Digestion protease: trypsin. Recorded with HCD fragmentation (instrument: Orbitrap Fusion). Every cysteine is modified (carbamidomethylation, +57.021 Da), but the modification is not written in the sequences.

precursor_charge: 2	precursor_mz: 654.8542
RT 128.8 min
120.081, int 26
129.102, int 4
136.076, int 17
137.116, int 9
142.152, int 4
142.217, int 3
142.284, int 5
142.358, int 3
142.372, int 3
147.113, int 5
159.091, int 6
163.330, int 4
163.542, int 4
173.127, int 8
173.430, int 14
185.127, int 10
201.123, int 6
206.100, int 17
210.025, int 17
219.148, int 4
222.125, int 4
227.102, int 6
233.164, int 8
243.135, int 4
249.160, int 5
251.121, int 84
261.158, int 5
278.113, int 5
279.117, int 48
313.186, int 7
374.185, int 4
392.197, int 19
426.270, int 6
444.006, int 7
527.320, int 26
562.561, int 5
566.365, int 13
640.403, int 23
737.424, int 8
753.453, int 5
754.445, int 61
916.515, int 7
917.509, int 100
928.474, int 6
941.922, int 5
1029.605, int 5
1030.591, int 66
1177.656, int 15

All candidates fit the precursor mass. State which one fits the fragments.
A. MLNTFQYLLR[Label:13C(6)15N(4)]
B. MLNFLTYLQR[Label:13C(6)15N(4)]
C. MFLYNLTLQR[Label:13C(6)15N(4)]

Answer: C

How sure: 0.99
Fragment matches: {"120.081": "immonium F", "136.076": "immonium Y", "185.127": "y1", "233.164": "internal FL-28", "251.121": "a2", "261.158": "internal FL", "278.113": "internal YN", "279.117": "b2", "313.186": "y2", "392.197": "b3", "426.270": "y3", "527.320": "y4", "640.403": "y5", "737.424": "y6-17", "754.445": "y6", "917.509": "y7", "1030.591": "y8", "1177.656": "y9"}